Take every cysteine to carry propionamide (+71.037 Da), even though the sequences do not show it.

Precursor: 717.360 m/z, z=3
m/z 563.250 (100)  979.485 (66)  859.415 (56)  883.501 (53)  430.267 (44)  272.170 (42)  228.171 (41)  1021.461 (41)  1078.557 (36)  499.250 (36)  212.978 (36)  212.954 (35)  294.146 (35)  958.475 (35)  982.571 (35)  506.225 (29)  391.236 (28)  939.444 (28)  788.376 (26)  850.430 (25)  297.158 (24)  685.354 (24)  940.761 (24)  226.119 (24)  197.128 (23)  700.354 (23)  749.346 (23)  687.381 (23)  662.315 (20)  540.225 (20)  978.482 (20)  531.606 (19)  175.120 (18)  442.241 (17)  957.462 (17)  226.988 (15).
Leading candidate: VKYPQAPVVM(+15.99)GNTSVGPDM(+15.99)K
Reliability: confident, 99%
Also possible: -
Chemical formula: C93H152N24O30S2
Bond coverage: 11 of 19
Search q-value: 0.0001
Measured neutral mass: 2149.058 Da
Order taken from the database: V1-K2, P4-A6, P7-V8, G11-T13, P17-D18, M19-K20
Interpreted peaks: b_2 = 228.171, y_2 = 294.146, b_3 = 391.236, y_5-CH4SO = 499.250, y_4 = 506.225, y_5 = 563.250, y_6 = 662.315, y_7-CH4SO = 685.354, b_6 = 687.381, y_7 = 749.346, b_8 = 883.501, y_10-CH4SO = 957.462, b_9 = 982.571, y_10 = 1021.461

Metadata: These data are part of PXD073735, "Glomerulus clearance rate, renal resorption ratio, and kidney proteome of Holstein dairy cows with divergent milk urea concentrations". In terms of species, the sample is from Bos taurus. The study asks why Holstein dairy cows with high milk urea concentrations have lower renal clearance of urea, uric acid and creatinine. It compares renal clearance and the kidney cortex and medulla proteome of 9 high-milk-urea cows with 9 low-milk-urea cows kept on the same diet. The sample: strain: German Holstein; material: kidney cortex and medulla; medium: total mixed ration, 15% crude protein. The enzyme used for digestion was trypsin. MS/MS acquired on Q Exactive HF.